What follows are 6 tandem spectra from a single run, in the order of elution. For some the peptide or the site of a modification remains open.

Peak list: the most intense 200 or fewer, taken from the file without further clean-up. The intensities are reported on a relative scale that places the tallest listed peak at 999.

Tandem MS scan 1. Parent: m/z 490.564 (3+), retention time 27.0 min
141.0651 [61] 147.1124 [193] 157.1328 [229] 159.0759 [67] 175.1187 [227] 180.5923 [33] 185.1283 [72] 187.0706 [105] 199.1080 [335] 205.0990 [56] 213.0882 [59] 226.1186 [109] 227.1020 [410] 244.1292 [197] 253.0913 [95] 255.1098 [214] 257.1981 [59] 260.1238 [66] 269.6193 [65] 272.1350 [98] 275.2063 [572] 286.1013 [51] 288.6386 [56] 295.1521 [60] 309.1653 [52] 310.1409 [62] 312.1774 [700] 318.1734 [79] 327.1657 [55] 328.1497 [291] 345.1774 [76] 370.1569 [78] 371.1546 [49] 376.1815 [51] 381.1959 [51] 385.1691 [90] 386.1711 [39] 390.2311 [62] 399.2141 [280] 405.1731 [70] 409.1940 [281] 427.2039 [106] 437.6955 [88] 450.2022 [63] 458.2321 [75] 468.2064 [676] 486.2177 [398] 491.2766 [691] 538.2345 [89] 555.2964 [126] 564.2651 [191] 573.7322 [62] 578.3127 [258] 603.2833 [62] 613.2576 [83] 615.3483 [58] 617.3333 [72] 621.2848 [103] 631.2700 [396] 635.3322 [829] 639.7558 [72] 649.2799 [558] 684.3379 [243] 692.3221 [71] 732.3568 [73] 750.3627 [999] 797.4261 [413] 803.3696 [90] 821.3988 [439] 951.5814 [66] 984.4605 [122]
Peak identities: -
Sequence: unassigned

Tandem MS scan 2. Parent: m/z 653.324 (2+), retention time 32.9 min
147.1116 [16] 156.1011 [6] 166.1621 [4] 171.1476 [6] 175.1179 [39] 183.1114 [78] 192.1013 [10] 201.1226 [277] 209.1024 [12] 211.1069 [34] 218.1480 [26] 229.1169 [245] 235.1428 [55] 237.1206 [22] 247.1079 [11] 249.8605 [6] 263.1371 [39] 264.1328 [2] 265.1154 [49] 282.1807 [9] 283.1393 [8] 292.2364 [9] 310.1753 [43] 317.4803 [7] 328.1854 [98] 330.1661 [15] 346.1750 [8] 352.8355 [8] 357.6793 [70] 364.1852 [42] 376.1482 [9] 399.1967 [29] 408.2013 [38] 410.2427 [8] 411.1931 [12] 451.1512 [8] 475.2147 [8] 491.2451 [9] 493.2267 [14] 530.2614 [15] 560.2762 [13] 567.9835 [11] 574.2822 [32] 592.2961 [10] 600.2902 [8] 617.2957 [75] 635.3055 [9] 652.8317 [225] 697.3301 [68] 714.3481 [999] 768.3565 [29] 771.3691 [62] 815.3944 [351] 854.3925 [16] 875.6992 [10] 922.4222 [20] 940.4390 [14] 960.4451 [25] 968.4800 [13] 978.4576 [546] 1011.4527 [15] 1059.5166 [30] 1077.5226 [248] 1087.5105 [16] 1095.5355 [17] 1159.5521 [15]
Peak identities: 175.12 is y1, 560.28 is y4, 617.30 is y5, 714.35 is y6, 357.68 is y6++, 815.39 is y7, 408.20 is y7++, 978.46 is y8, 1077.52 is y9, 229.12 is b2, 328.19 is b3, 491.25 is b4, 592.30 is b5, 399.20 is y7-H2O++, 960.45 is y8-H2O, 1059.52 is y9-H2O, 530.26 is y9-H2O++, 211.11 is b2-H2O, 310.18 is b3-H2O, 574.28 is b5-H2O, 201.12 is a2, 235.14 is internal VY-CO, 237.12 is internal YT-CO, 247.11 is internal YT-H2O, 263.14 is internal VY, 265.12 is internal YT, 283.14 is internal PGQ, 346.18 is internal VYT-H2O, 364.19 is internal VYT, 411.19 is internal PGQQ
Sequence: EVVYTPGQQER
Reliability: 0.99
Close rivals: none
Elemental formula: C56H88N16O20; Calculated monoisotopic mass: 1304.6361 Da; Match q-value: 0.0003

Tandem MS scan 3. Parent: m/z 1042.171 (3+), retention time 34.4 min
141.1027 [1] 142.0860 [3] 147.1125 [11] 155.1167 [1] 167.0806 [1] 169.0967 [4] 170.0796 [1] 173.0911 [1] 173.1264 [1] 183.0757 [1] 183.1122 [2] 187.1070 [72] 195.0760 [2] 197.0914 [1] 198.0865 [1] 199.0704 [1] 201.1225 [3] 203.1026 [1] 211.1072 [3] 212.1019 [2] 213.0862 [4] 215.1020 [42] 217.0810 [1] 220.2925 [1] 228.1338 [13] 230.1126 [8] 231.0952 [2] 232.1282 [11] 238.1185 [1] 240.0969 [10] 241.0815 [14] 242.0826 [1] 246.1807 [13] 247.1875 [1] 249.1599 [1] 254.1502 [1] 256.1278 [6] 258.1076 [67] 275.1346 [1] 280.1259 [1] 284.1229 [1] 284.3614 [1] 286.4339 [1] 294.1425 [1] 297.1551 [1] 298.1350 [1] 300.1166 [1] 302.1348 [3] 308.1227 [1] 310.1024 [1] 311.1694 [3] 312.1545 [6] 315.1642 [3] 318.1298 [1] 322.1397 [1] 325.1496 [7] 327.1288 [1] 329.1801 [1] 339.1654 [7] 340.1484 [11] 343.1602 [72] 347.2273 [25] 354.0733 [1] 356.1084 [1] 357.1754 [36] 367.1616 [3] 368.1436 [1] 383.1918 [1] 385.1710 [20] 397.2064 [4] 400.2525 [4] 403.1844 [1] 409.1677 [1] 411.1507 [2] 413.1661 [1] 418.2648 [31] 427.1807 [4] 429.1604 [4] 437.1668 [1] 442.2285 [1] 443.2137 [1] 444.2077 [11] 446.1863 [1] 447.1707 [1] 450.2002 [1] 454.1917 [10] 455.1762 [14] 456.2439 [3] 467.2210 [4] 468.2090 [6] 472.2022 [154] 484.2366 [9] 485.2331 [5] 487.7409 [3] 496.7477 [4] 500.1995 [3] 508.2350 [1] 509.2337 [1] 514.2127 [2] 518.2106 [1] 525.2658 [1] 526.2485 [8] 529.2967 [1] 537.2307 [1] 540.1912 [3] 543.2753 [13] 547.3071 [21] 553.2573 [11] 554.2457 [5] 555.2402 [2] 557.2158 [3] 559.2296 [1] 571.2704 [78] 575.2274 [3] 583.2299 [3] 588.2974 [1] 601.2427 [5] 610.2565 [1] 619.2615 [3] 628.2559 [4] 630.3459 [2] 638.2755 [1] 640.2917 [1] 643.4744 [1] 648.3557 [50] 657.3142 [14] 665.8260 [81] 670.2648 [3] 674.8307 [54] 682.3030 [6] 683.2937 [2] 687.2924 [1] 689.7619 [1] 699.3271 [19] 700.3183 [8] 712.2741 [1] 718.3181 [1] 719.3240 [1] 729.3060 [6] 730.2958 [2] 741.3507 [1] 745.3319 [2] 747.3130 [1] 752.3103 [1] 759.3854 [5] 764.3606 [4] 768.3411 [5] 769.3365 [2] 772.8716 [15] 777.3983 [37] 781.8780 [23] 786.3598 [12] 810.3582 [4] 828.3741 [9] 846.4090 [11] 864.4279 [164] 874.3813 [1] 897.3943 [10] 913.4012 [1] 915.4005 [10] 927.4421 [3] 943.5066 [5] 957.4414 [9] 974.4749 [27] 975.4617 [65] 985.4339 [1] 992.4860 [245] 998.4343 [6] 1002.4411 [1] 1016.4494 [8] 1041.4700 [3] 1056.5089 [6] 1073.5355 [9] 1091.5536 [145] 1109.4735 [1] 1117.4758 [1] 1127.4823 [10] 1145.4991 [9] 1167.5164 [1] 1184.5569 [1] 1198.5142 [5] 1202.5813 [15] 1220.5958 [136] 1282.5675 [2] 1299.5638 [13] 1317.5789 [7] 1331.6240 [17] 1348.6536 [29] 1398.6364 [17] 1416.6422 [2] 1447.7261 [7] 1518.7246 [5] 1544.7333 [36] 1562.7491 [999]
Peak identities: -
Sequence: none found

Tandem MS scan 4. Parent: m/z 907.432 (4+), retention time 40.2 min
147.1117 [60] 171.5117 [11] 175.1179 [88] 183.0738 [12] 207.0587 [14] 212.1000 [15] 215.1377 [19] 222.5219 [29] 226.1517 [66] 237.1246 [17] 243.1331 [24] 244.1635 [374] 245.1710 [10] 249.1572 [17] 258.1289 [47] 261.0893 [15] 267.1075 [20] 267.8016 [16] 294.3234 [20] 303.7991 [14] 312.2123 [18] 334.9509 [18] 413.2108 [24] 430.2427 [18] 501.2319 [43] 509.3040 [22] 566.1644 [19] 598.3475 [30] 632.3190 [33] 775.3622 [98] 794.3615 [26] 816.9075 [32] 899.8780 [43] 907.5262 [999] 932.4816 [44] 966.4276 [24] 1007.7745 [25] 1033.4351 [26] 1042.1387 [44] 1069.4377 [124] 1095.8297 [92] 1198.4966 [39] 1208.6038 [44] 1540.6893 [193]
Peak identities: -
Sequence: not identified

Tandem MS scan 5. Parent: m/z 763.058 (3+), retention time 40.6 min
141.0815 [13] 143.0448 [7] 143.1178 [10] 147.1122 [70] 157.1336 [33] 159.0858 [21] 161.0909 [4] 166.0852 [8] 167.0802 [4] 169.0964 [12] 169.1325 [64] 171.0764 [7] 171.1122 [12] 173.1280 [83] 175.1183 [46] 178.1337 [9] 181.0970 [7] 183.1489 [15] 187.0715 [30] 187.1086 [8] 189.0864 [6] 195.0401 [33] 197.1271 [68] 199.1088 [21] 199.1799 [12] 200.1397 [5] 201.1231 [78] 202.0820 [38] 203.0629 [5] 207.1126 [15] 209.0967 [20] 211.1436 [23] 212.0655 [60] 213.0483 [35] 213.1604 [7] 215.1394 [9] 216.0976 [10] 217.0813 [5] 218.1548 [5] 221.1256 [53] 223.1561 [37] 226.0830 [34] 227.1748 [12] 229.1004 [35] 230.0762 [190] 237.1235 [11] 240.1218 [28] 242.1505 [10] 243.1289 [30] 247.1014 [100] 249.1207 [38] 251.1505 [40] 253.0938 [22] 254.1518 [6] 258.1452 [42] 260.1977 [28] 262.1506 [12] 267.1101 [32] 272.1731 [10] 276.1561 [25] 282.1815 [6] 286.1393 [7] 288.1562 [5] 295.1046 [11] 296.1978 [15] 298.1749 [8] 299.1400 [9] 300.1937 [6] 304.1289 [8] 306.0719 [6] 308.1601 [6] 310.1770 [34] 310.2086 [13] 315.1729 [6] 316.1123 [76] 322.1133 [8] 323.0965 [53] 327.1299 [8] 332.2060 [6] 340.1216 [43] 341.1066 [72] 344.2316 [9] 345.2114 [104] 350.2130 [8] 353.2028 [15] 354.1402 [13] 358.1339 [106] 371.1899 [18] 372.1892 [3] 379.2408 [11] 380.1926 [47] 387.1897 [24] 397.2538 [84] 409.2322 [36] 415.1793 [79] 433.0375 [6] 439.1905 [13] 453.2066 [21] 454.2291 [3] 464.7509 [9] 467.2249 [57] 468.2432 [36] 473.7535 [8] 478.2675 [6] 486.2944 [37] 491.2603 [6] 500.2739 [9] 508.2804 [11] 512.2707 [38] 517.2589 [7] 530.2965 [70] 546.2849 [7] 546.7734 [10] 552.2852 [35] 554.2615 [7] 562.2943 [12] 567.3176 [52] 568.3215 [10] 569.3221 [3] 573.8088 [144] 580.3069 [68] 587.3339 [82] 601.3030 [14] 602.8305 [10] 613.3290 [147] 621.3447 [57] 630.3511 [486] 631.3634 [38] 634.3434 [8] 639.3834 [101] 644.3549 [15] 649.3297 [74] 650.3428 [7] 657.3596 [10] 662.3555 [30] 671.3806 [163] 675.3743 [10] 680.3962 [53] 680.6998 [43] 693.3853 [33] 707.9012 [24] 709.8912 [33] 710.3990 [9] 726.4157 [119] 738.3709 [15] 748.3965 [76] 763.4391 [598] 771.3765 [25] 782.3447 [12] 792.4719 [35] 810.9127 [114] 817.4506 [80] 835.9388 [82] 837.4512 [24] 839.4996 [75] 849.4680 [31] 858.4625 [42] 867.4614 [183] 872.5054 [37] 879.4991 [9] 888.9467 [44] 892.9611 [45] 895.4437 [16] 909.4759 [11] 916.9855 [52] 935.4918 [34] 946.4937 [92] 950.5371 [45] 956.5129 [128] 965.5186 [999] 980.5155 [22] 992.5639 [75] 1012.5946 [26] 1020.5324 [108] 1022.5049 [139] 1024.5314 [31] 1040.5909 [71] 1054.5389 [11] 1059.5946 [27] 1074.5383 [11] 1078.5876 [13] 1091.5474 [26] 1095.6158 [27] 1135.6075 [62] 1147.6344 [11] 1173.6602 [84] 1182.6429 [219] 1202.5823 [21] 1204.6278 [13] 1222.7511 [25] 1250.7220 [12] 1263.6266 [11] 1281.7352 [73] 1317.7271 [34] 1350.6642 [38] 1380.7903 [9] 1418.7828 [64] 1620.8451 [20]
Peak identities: 147.11 is y1, 260.20 is y2, 397.25 is y3, 613.33 is y5, 726.42 is y6, 839.50 is y7, 1095.62 is y9, 1182.64 is y10, 1418.78 is y12, 709.89 is y12++, 1620.85 is y14, 810.91 is y14++, 867.46 is y15++, 916.99 is y16++, 965.52 is y17++, 230.08 is b2, 358.13 is b3, 554.26 is b5, 508.28 is y4-H2O, 950.54 is y8-NH3, 1078.59 is y9-NH3, 858.46 is y15-H2O++, 956.51 is y17-H2O++, 1020.53 is y18-H2O++, 212.07 is b2-H2O, 213.05 is b2-NH3, 340.12 is b3-H2O, 341.11 is b3-NH3, 649.33 is b6-H2O, 202.08 is a2, 169.10 is internal VS-H2O, 169.13 is internal PV-CO, 173.13 is internal LS-CO, 187.11 is internal VS, 189.09 is internal SE-CO, 197.13 is internal PV, 199.18 is internal LL-CO, 201.12 is internal LS, 213.16 is internal VL, 216.10 is internal SQ, 217.08 is internal SE, 223.16 is internal HL-CO, 227.17 is internal LL, 242.15 is internal QL, 251.15 is internal HL, 253.09 is internal DH, 267.11 is internal EH, 282.18 is internal VLS-H2O, 300.19 is internal VLS, 354.14 is internal SEH, 380.19 is internal EHL, 439.19 is internal SDHV, 453.21 is internal LSDH, 467.22 is internal LSEH, 512.27 is internal PVLSD, 710.40 is y12++ isotope
Sequence: DNQPVLSDHVSQQLLSEHLK
Reliability: 0.99
Close rivals: none
Elemental formula: C98H159N29O34; Calculated monoisotopic mass: 2286.1604 Da; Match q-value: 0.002

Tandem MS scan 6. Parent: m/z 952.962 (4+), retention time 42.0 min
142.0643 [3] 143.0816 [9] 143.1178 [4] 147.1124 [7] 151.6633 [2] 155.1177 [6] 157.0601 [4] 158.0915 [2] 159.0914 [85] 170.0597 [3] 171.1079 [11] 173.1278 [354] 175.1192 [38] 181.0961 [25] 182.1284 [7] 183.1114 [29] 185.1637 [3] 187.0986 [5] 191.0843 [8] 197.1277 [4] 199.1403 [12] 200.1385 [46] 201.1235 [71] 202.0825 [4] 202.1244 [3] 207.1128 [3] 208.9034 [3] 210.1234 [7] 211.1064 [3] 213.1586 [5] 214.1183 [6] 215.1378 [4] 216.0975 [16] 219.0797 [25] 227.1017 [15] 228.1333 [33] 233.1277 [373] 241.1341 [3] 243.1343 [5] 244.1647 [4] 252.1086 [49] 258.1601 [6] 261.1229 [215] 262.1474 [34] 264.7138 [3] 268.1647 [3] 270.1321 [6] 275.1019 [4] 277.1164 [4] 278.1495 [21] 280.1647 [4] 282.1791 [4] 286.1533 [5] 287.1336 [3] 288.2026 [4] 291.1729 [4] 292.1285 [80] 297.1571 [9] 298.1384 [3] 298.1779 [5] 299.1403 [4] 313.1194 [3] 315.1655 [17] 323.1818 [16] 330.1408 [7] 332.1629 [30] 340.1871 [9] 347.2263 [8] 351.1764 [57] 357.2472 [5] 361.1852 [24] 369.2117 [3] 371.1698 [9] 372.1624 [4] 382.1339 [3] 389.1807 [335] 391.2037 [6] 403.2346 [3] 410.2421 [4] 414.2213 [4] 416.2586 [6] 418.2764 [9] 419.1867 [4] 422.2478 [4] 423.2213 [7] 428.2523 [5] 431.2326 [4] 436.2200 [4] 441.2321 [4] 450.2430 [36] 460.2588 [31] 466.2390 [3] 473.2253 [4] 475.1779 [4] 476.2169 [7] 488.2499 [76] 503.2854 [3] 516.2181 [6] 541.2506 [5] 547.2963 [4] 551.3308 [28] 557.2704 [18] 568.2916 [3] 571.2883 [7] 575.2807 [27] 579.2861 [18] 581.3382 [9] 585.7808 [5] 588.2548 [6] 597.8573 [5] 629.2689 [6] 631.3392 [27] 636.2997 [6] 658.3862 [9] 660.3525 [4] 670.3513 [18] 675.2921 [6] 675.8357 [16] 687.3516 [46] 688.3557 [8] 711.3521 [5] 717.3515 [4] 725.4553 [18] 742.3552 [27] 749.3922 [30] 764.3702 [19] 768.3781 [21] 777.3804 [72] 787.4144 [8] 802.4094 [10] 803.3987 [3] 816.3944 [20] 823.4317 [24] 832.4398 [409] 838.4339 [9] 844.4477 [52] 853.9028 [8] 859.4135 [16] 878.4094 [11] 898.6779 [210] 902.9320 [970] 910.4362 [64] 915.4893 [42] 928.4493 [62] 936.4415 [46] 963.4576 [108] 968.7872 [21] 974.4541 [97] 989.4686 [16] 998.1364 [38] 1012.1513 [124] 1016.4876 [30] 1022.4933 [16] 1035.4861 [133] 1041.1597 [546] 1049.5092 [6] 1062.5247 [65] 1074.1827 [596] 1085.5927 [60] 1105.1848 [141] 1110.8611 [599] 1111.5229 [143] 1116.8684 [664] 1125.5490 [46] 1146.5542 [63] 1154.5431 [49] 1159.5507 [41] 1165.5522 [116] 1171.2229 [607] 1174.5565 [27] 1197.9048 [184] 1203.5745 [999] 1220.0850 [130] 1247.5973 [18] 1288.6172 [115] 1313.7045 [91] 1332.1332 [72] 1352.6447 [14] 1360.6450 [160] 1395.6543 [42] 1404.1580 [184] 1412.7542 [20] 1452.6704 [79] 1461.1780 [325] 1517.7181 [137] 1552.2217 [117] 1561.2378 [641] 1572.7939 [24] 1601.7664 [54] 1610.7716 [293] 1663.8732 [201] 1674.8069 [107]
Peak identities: -
Sequence: none found

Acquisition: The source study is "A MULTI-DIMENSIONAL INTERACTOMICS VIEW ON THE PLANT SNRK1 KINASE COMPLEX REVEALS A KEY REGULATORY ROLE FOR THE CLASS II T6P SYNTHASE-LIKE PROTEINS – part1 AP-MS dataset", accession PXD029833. The biological source of the sample is Arabidopsis thaliana. Cleaved with trypsin.